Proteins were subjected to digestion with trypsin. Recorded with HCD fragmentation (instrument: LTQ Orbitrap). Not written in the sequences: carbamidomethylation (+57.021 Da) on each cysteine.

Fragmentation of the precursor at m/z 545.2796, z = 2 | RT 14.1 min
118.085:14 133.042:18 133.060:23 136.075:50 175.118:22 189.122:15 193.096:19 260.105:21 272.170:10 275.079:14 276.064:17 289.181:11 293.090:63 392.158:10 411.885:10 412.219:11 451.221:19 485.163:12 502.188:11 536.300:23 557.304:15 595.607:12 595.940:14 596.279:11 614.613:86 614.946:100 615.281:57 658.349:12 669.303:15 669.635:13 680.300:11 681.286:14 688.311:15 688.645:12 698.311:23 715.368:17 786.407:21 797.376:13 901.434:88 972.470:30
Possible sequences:
1) IRTGETGADAV - high
Formula: C44H76N14O18 | Calculated monoisotopic mass: 1088.5462 Da | Precursor error: -1.4 ppm | Intensity explained: 24% | Backbone bonds with an ion: 6 of 10 | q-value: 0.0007 | Neutral mass: 1088.545 Da | Order not fixed by the main ion series: I1-E5
Assigned peaks: 901.43 [b9] | 972.47 [b10] | 786.41 [b8] | 451.22 [b9(2+)] | 715.37 [b7] | 189.12 [y2] | 557.30 [b5] | 118.09 [y1] | 658.35 [b6]